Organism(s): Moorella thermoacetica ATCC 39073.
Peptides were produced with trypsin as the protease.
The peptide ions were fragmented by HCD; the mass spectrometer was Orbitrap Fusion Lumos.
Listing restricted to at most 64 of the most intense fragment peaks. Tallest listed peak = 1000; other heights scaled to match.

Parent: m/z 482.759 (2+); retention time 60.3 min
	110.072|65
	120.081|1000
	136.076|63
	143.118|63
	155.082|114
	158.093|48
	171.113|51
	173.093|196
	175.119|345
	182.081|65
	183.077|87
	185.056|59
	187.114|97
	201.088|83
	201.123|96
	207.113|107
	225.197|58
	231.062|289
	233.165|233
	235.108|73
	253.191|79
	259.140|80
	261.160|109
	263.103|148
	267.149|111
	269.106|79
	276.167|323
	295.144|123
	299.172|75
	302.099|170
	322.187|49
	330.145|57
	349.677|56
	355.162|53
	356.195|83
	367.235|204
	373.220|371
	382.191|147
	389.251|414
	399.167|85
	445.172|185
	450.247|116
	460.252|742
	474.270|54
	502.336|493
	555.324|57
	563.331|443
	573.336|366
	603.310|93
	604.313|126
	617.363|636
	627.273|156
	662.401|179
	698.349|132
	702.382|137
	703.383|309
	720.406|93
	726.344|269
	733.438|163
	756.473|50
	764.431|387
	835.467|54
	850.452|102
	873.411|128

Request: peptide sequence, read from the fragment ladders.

The precursor appears at m/z 482.759 with charge 2+; its neutral mass is 963.503 Da.

y-ion ladder, read starting at the C-terminus, from H2O plus a proton (19.018):
y1 175.119: +156.101 = R
y2 276.167: +101.048 = T
y3 389.251: +113.084 = L/I
y4 502.336: +113.085 = L/I
y5 617.363: +115.027 = D
y6 764.431: +147.068 = F
y7 835.467: +71.036 = A
Last y ion to MH+: 129.04 = E

So the match is EAFDLITR, and its mass works out to 963.503 Da. The mass differences alone cannot distinguish L from I.

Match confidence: 0.99
Fragment annotation: 175.119 is y1, 276.167 is y2, 389.251 is y3, 502.336 is y4, 617.363 is y5, 764.431 is y6, 835.467 is y7, 201.088 is b2, 158.093 is y1-NH3, 259.140 is y2-NH3, 183.077 is b2-H2O, 330.145 is b3-H2O, 445.172 is b4-H2O, 173.093 is a2, 120.081 is imm F
Probably co-isolated: LMHMGGVFLSPTR/3 at m/z 482.59, with 373.220 is y3, 382.191 is b3, 460.252 is y4, 573.336 is y5, 627.273 is b6, 720.406 is y6, 726.344 is b7, 873.411 is b8